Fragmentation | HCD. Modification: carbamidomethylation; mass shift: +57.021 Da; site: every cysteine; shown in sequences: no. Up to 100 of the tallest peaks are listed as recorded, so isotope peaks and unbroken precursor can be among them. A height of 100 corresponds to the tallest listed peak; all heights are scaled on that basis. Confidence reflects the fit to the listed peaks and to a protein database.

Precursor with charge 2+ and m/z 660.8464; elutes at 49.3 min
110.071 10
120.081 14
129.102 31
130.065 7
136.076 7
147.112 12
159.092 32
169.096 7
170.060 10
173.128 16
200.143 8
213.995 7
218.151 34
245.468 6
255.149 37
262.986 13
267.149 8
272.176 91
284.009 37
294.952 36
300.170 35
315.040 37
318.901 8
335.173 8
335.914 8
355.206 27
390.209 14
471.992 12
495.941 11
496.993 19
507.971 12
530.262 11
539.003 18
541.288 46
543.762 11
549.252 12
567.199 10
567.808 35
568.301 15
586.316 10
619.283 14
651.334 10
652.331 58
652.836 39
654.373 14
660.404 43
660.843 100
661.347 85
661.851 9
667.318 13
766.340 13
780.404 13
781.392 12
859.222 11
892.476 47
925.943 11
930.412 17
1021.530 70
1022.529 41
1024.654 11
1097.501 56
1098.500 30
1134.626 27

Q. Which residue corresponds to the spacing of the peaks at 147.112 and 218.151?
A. The difference is 71.039, which corresponds to alanine (A), residue mass 71.037.

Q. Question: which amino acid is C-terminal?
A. Lysine [K].

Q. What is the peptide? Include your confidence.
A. WLETHIWHAK (confidence 0.99)

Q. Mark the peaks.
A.
- 110.071: H immonium
- 129.102: y1-H2O
- 147.112: y1
- 159.092: W immonium
- 218.151: y2
- 272.176: a2
- 300.170: b2
- 355.206: y3
- 530.262: b4
- 541.288: y4
- 567.808: y9^2
- 652.331: precursor-NH3^2
- 652.836: precursor-NH3^2 M+1
- 654.373: y5
- 660.843: precursor^2
- 661.347: precursor^2 M+1
- 661.851: precursor^2 M+2
- 667.318: b5
- 780.404: b6
- 892.476: y7
- 1021.530: y8
- 1022.529: y8 M+1
- 1134.626: y9

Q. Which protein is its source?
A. Ribonucleases P/MRP protein subunit POP1 (POP1, Q99575), residues 201 to 210.

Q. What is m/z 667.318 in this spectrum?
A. The ion at m/z 667.318 is b5, corresponding to the first 5 residues (WLETH), charge 1+.

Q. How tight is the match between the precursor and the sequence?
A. The expected m/z is 660.8460, making the error +0.6 ppm.

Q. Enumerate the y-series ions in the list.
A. y1, y2, y3, y4, y5, y7, y8 and y9.